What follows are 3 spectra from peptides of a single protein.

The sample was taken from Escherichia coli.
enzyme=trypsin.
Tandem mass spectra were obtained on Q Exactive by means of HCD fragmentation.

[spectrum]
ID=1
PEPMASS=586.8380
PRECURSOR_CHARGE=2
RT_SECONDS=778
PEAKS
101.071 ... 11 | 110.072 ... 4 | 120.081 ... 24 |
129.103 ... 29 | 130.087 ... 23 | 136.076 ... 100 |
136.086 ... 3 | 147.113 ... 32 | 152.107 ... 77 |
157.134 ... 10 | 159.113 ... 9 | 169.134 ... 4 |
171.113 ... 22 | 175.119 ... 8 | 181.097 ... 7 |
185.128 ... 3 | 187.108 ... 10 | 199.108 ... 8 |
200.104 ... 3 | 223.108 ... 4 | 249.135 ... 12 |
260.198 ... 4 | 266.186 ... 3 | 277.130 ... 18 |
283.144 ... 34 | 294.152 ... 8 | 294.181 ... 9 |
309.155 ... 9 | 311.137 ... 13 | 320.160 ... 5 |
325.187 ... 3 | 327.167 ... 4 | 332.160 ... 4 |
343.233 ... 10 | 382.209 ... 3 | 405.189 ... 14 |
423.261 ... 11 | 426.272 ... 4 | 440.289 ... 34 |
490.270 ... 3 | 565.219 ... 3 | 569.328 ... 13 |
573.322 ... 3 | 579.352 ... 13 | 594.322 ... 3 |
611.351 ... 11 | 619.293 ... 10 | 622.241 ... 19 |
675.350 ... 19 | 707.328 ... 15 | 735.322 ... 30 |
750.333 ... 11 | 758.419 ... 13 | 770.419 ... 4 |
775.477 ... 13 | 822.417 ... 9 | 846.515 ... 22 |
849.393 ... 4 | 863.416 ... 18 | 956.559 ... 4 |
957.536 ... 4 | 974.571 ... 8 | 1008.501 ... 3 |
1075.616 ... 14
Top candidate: PTQAK[+68.0262]GVYIK
Certainty: high, 90%
Other candidates: none
Labelled peaks: 101.071 = immonium Q | 129.103 = y1-H2O+ | 130.087 = y1-NH3+ | 136.076 = immonium Y | 147.113 = y1+ | 171.113 = a2+ | 181.097 = b2-H2O+ | 199.108 = b2+ | 260.198 = y2+ | 309.155 = b3-H2O+ | 320.160 = internal-GVY | 325.187 = internal-AK[+68.0262]G | 327.167 = b3+ | 423.261 = y3+ | 579.352 = y5+ | 594.322 = b5+ | 775.477 = y6+ | 846.515 = y7+ | 957.536 = y8-NH3+ | 974.571 = y8+ | 1075.616 = y9+

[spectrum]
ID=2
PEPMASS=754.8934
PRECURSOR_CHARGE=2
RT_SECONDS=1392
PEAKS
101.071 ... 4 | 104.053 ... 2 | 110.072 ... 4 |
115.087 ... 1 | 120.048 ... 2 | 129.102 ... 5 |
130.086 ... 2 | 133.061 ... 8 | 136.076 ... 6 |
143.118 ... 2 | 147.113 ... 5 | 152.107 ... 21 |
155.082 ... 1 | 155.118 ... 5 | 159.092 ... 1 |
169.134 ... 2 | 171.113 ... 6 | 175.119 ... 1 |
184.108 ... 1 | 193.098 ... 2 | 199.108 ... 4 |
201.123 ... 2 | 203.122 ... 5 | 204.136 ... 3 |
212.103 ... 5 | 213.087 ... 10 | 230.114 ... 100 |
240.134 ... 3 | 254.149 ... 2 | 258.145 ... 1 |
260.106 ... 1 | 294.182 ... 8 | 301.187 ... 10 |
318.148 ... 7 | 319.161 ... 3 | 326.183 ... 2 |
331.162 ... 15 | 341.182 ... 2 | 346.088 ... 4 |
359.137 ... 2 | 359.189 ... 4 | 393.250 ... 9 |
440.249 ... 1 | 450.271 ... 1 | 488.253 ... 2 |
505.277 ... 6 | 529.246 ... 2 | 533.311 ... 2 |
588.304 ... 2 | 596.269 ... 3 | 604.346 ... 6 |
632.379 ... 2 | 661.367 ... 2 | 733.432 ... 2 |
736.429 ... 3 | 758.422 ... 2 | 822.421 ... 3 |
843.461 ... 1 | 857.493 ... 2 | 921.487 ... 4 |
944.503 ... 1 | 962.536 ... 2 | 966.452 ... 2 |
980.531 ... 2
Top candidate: GLM[+15.9949]PNPK[+68.0262]VGTVTPN
Certainty: high, 90%
Other candidates: none
Labelled peaks: 104.053 = immonium M | 133.061 = y1+ | 143.118 = a2+ | 171.113 = b2+ | 199.108 = internal-TP | 201.123 = internal-TV | 212.103 = y2-H2O+ | 213.087 = y2-NH3+ | 230.114 = y2+ | 240.134 = internal-VGT-H2O | 254.149 = b3-CH4SO+ | 258.145 = internal-VGT | 294.182 = internal-PK[+68.0262] | 318.148 = b3+ | 331.162 = y3+ | 359.137 = internal-M[+15.9949]PN | 393.250 = internal-PK[+68.0262]V | 450.271 = internal-PK[+68.0262]VG | 505.277 = internal-PNPK[+68.0262] | 529.246 = b5+ | 588.304 = y6+ | 604.346 = internal-PNPK[+68.0262]V | 661.367 = internal-PNPK[+68.0262]VG | 758.422 = b7-CH4SO+ | 822.421 = b7+ | 857.493 = b8-CH4SO+ | 921.487 = b8+ | 962.536 = y9-H2O+

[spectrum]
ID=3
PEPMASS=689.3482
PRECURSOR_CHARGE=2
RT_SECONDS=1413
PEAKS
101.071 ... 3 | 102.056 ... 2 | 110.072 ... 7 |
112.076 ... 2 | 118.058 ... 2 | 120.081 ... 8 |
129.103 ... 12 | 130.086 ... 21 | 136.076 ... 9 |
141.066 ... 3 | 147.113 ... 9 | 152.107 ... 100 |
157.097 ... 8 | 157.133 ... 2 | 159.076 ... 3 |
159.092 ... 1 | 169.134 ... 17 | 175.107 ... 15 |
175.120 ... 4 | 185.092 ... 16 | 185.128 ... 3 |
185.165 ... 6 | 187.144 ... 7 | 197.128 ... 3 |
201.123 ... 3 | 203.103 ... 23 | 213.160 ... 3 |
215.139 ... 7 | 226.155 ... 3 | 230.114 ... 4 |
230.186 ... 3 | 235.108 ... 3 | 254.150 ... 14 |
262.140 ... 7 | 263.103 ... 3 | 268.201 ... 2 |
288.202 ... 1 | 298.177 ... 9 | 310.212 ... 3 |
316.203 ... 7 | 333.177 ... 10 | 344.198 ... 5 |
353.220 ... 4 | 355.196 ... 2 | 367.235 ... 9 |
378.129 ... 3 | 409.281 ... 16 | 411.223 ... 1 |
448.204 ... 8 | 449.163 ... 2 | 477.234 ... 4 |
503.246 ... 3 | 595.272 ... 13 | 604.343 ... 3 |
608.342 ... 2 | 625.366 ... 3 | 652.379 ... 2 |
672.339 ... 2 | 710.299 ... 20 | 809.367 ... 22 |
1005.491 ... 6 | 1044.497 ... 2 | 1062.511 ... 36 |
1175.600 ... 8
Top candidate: TTIGK[+68.0262]VDFDADK
Certainty: high, 90%
Other candidates: none
Labelled peaks: 120.081 = immonium F | 129.103 = y1-H2O+ | 130.086 = y1-NH3+ | 147.113 = y1+ | 175.107 = a2+ | 185.092 = b2-H2O+ | 187.144 = internal-TI-CO | 197.128 = internal-TI-H2O | 203.103 = b2+ | 215.139 = internal-TI | 226.155 = internal-GK[+68.0262]-CO | 235.108 = internal-DF-CO | 254.150 = internal-GK[+68.0262] | 262.140 = y2+ | 263.103 = internal-DF | 298.177 = b3-H2O+ | 333.177 = y3+ | 353.220 = internal-GK[+68.0262]V | 355.196 = b4-H2O+ | 367.235 = internal-IGK[+68.0262] | 378.129 = internal-DFD | 411.223 = internal-K[+68.0262]VD | 448.204 = y4+ | 449.163 = internal-DFDA | 503.246 = y8++ | 595.272 = y5+ | 710.299 = y6+ | 809.367 = y7+ | 1005.491 = y8+ | 1044.497 = y9-H2O+ | 1062.511 = y9+ | 1175.600 = y10+

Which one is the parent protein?
Large ribosomal subunit protein uL1 (rplA, P0A7L2).

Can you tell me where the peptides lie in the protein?
GLMPNPKVGTVTPN (135-148), TTIGKVDFDADK (173-184), PTQAKGVYIK (201-210).

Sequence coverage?
Coverage = 36/234 residues = 15%.